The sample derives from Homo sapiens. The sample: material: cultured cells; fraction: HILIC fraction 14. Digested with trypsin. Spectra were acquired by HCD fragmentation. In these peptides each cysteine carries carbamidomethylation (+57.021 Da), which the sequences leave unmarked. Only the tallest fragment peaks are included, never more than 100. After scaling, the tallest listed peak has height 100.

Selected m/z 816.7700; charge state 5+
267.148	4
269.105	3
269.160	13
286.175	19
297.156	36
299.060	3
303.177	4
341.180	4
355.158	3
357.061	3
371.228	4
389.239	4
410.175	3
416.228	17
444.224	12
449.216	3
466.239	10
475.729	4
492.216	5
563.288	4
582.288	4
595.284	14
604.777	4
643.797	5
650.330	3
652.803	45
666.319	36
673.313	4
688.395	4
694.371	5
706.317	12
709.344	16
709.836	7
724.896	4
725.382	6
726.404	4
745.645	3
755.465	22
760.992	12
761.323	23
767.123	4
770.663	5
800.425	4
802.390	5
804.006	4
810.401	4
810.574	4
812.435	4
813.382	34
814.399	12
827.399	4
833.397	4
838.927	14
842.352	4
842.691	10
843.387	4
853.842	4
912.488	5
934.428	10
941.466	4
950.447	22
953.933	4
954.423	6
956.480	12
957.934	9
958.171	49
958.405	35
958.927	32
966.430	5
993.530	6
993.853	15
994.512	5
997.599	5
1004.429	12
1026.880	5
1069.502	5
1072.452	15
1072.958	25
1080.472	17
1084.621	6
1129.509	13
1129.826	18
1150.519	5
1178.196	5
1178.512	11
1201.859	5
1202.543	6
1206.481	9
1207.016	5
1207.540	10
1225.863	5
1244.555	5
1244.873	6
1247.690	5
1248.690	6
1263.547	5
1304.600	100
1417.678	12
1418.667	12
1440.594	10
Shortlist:
#1 HIPGAAFFDIDQCSDRTSPYDHMLPGAEHFAEYAGR picked at isotope +1, probability 85%
#2 anything else, probability 15%
PTMs: only the fixed ones | Chemical formula: C180H256N50O56S2 | Intensity explained: 40% | Protein's organism: Homo sapiens | Precursor neutral mass: 4078.814 Da (M+1 peak) | Residues the ladder does not order: H1-P3, G4-A5, F8-D9, I10-D15, R16-T17, S18-D21, H22-M23, A27-E28, A34-R36
Ion assignments: 303.177 is y3 +AGR, 466.239 is y4 +Y, 595.284 is y5 +E, 666.319 is y6 +A, 813.382 is y7 +F, 950.447 is y8 +H, 475.729 is y8^2, 1150.519 is y10 +AE, 1207.540 is y11 +G, 1304.600 is y12 +P, 652.803 is y12^2, 1417.678 is y13 +L, 709.344 is y13^2, 843.387 is y15^2 +HM, 802.390 is y21^3, 1178.196 is y30^3, 1201.859 is y31^3 +A, 1244.555 is y33^3 +GA, 694.371 is b7, 956.480 is b9 +FD, 966.430 is b17^2, 449.216 is y4-NH3, 643.797 is y12-H2O^2, 957.934 is b17-NH3^2, 297.156 is int. PGAA, 355.158 is int. PGAE, 444.224 is int. PGAAF, 492.216 is int. PGAEH